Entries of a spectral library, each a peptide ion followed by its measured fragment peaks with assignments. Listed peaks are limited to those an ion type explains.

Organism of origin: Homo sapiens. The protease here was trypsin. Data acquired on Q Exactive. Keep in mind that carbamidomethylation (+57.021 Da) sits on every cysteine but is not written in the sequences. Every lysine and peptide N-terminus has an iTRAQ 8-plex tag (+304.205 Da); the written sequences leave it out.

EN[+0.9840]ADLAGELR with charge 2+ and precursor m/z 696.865
102.055 ... 14.6 <imm(E)>;
112.088 ... 11.2 <imm(R-NH3)>;
158.092 ... 27.2 <y1-NH3>;
175.119 ... 93.9 <y1>;
271.177 ... 24.0 <y2-NH3>;
288.203 ... 98.5 <y2>;
434.252 ... 58.6 <b1>;
474.269 ... 12.2 <y4>;
545.305 ... 15.2 <y5>;
549.279 ... 50.9 <b2>;
658.389 ... 100.0 <y6>;
735.343 ... 49.6 <b4>;
773.415 ... 11.2 <y7>;
844.450 ... 55.8 <y8>;
848.425 ... 12.1 <b5>;
959.483 ... 37.9 <y9>;
1105.532 ... 13.0 <b8>
Confidence in the match: near certain, 99%

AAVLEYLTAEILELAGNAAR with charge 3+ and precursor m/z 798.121
102.055 ... 29.6 <imm(E)>;
136.076 ... 100.0 <imm(Y)>;
175.119 ... 41.2 <y1>;
305.210 ... 23.4 <intact tag>;
376.247 ... 19.5 <b1>;
447.284 ... 19.0 <b2>;
488.257 ... 57.2 <y5>;
546.352 ... 42.0 <b3>;
559.295 ... 46.0 <y6>;
659.438 ... 33.4 <b4>;
672.373 ... 31.4 <y7>;
788.477 ... 77.1 <b5>;
801.416 ... 35.2 <y8>;
914.506 ... 30.9 <y9>;
951.536 ... 36.2 <b6>;
1064.607 ... 20.2 <b7>
Confidence in the match: near certain, 99%

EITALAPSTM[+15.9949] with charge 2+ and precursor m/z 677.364
157.097 ... 10.0 <int(PS-CO)>;
166.053 ... 81.7 <y1>;
167.081 ... 22.4 <int(PS-H2O)>;
185.092 ... 33.0 <int(PS)>;
203.103 ... 10.6 <y2-CH4SO>;
249.091 ... 31.0 <y2-H2O>;
267.101 ... 67.0 <y2>;
268.129 ... 21.6 <int(PST-H2O)>;
286.140 ... 12.4 <int(PST)>;
336.122 ... 8.2 <y3-H2O>;
354.132 ... 14.9 <y3>;
387.188 ... 9.3 <y4-CH4SO>;
406.255 ... 9.0 <a1>;
433.175 ... 6.2 <y4-H2O>;
434.252 ... 80.3 <b1>;
451.185 ... 61.5 <y4>;
519.341 ... 6.4 <a2>;
522.224 ... 8.6 <y5>;
547.336 ... 36.9 <b2>;
630.372 ... 23.5 <b3-H2O>;
648.383 ... 34.7 <b3>;
691.429 ... 10.5 <a4>;
701.412 ... 30.0 <b4-H2O>;
719.420 ... 100.0 <b4>;
804.508 ... 12.6 <a5>;
832.504 ... 75.3 <b5>;
903.541 ... 32.1 <b6>
Confidence in the match: near certain, 99%

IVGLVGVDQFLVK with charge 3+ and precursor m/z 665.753
101.071 ... 7.2 <imm(Q)>;
418.293 ... 29.5 <b1>;
451.315 ... 100.0 <y1>;
517.362 ... 13.1 <b2>;
550.384 ... 29.8 <y2>;
574.383 ... 21.0 <b3>;
663.469 ... 14.8 <y3>;
687.472 ... 26.6 <b4>;
786.540 ... 15.6 <b5>;
843.557 ... 22.9 <b6>;
942.636 ... 7.0 <b7>
Confidence in the match: near certain, 99%